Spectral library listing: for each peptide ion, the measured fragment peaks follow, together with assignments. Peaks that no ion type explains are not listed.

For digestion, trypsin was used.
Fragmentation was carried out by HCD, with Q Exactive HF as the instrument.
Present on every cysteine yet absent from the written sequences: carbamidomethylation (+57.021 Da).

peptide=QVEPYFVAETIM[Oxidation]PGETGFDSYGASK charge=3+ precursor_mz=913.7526
102.055 [111] = immonium E
120.081 [197] = immonium F
129.102 [185] = y1-H2O
136.075 [546] = immonium Y
147.112 [95] = y1
155.081 [109] = int(PG)
200.139 [248] = a2
201.086 [82] = int(AE)
211.107 [84] = b2-NH3
228.133 [128] = b2
233.128 [134] = int(PY-CO)
234.144 [144] = y2
261.123 [119] = int(PY)
284.123 [397] = int(PGE)
339.166 [97] = b3-H2O
357.175 [134] = b3
362.173 [74] = int(TIM[Oxidation])
362.202 [170] = y4
385.170 [66] = int(PGET)
408.191 [152] = int(PYF)
507.258 [111] = y5-H2O
525.266 [68] = y5
600.263 [101] = b5-NH3
612.296 [181] = y6
649.285 [71] = y13-H2O 2+
658.291 [358] = y13 2+
707.338 [110] = int(PYFVAE)
727.322 [106] = y7
731.809 [70] = y14 2+
746.347 [70] = b6-H2O
747.335 [94] = b6-NH3
764.359 [210] = b6
845.420 [97] = b7-H2O
846.407 [83] = b7-NH3
863.427 [294] = b7
931.412 [268] = y9
934.466 [112] = b8
1032.459 [312] = y10
1063.504 [68] = b9
1146.542 [134] = b10-H2O
1161.500 [95] = y11
1164.559 [84] = b10
1218.520 [222] = y12
1297.563 [129] = y13-H2O
1315.576 [999] = y13
1398.608 [70] = y14-CH4SO
1462.607 [109] = y14
Reliability: 99%